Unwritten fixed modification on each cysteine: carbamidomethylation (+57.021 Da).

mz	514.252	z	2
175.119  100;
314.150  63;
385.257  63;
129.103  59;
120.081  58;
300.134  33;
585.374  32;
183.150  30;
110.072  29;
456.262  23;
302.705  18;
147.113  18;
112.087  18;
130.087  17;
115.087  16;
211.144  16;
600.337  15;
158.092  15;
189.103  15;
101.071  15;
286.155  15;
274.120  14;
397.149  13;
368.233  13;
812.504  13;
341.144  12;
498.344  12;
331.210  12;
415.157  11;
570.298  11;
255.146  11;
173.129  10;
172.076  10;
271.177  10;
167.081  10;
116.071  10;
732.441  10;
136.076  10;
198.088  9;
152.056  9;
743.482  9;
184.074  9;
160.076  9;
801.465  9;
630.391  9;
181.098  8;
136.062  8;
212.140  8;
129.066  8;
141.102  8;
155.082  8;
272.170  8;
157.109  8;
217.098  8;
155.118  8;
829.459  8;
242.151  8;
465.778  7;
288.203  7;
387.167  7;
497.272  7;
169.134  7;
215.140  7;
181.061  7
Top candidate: QS[Phospho]FSLPLR
P(correct): 99%
Alternatives: none
Chemical formula: C43H71N12O15P
Matched intensity: 35%
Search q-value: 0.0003
Taxon: Neurospora crassa
Residues the ladder does not order: Q1-S2
Annotated peaks:
y(1)	175.119
y(3)	385.257
F immonium	120.081
y(5)	585.374
R-NH3 immonium	112.087
y(1)-NH3	158.092
a(1)	101.071
y(3)-NH3	368.233
y(4)	498.344
y(2)-NH3	271.177
y(6)	732.441
b(2)-H3PO4	198.088
y(7)-H3PO4	801.465
y(1)-H2O	157.109
y(2)	288.203

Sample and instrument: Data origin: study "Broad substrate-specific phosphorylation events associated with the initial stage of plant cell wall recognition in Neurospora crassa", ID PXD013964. The origin of the sample is Neurospora crassa. Sample conditions: strain: FGSC 2489; genotype: wild type; medium: Vogel's salts, pre-grown on 2% sucrose; treatment: D-xylose; dose: 2 mM; time: 2 minute; extract: IMAC phosphopeptide enrichment. The proteins were cleaved with trypsin. Measured on Q Exactive.